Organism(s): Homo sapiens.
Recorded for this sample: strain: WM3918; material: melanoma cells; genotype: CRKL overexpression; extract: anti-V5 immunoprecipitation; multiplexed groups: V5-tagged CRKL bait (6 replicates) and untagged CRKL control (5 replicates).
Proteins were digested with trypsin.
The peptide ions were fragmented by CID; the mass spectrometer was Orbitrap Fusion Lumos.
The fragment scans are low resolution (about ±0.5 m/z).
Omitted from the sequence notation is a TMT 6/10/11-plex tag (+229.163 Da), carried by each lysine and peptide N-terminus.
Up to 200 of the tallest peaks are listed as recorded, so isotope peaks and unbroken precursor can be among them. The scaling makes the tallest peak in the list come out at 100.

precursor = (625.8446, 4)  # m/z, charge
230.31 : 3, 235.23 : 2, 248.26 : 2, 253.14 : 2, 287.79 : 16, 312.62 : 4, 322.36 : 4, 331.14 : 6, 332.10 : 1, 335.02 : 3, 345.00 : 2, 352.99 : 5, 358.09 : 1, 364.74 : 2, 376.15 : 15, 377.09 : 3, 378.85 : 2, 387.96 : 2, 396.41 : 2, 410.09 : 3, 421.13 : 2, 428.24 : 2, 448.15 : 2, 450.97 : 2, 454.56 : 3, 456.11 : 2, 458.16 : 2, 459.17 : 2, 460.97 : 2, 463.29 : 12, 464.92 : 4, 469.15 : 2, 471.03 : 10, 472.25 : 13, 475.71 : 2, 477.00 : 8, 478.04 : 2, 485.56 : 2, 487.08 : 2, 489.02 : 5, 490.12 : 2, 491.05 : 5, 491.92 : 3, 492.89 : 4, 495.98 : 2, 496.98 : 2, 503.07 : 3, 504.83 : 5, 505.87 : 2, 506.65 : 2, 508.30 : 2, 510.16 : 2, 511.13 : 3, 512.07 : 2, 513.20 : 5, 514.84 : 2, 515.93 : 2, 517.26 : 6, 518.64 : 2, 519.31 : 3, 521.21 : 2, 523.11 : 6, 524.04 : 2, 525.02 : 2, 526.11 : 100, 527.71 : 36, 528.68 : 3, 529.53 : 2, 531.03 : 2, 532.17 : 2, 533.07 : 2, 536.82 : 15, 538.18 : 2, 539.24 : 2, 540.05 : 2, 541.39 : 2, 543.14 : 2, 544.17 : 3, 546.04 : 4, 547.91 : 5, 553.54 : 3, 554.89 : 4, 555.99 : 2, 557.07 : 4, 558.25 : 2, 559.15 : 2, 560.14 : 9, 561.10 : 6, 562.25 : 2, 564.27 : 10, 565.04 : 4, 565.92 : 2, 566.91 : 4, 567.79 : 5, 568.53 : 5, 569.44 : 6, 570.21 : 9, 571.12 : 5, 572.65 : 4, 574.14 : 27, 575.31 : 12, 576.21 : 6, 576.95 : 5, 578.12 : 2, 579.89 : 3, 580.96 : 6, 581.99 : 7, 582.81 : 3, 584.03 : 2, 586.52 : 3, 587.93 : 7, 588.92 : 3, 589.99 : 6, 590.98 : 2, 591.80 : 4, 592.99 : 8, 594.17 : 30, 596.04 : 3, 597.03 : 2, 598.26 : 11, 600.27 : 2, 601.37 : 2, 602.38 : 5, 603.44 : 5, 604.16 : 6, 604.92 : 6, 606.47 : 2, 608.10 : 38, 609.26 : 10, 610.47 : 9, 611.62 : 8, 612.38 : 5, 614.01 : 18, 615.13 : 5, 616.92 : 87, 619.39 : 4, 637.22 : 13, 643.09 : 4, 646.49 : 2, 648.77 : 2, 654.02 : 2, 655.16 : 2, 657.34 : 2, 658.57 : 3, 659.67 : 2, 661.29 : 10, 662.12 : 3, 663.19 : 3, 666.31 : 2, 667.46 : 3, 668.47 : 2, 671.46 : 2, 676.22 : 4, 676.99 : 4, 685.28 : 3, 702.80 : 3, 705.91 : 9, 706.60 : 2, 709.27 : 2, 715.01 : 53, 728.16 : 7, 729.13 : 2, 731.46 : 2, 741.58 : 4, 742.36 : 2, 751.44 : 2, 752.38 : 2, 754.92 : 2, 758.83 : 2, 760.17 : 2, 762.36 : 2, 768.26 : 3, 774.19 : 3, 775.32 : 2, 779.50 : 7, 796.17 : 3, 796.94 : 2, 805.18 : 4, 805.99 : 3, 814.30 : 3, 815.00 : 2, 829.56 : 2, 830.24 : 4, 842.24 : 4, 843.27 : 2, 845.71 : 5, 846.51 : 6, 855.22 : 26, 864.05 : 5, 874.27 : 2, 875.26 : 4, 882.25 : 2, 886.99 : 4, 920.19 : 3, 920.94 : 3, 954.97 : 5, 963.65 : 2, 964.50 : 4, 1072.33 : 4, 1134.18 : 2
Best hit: QEQINTEPLEDTVLSPTK
Probability: 99%
Chemical formula: C103[13C]8H184N24[15N]2O38 | Matched intensity: 15% | Species: Homo sapiens | Observed mass: 2499.349 Da | Order not fixed by the main ion series: Q1-T6, P8-L14
Annotation: 715.01: y11++; 574.14: y3; 287.79: y3++; 376.15: y1; 472.25: b6++; 575.31: y3 M+1; 598.26: b3-NH3; 661.29: y4; 477.00: y2; 662.12: y4 M+1; 377.09: y1 M+1; 478.04: y2 M+1